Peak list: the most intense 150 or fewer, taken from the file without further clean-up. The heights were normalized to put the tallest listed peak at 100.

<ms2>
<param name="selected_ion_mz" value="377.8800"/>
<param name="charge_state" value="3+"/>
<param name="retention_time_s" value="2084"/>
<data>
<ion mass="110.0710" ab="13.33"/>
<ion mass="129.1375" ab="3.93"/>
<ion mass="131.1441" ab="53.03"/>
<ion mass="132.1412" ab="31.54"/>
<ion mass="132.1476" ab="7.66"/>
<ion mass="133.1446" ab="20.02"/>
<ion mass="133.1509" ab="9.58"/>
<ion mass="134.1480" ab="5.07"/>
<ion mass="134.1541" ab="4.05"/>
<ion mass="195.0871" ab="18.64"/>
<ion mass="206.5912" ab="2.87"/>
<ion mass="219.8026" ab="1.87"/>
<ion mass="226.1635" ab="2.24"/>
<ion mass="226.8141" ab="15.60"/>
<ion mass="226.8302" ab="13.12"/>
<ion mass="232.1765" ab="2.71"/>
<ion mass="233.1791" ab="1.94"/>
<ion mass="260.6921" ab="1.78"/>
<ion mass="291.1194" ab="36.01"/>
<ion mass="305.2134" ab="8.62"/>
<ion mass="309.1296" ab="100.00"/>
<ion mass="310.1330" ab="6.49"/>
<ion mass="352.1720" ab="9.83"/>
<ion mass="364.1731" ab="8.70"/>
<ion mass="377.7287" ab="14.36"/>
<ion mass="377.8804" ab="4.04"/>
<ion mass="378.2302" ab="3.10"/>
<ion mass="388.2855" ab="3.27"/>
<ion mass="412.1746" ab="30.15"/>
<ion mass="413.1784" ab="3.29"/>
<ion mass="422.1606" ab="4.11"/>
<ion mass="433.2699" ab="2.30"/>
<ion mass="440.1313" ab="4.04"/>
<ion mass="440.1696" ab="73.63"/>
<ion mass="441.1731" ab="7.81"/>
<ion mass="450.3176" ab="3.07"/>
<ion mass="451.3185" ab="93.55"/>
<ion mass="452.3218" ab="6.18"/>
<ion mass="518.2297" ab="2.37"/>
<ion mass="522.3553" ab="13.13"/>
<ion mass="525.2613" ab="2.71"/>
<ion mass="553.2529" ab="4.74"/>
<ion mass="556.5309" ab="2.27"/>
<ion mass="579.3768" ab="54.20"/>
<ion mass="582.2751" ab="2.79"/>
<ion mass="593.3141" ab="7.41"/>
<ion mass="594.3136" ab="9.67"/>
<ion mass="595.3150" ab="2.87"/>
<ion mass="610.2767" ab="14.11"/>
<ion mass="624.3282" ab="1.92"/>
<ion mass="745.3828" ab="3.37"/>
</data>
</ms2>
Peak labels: 110.0710: imm(H); 129.1375: tag reporter; 131.1441: tag reporter; 132.1412: tag reporter; 132.1476: tag reporter; 133.1446: tag reporter; 133.1509: tag reporter; 134.1480: tag reporter; 134.1541: tag reporter; 195.0871: b2; 226.1635: y1++; 291.1194: b3-H2O; 305.2134: whole tag; 309.1296: b3; 310.1330: b3 iso1; 377.8804: prec+++; 412.1746: a4; 413.1784: a4 iso1; 422.1606: b4-H2O; 440.1696: b4; 441.1731: b4 iso1; 451.3185: y1; 452.3218: y1 iso1; 522.3553: y2; 525.2613: a5; 553.2529: b5; 579.3768: y3; 610.2767: b6
Call: HGNMLGAK[TMTpro]
Estimated probability: 0.99
Mods: a TMTpro tag on K8
Calculated monoisotopic mass: 1130.6191 Da
Mass error: -0.8 ppm
Intensity explained: 84%

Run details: The peptides result from digestion with trypsin. The mass spectrometer was Orbitrap Fusion Lumos.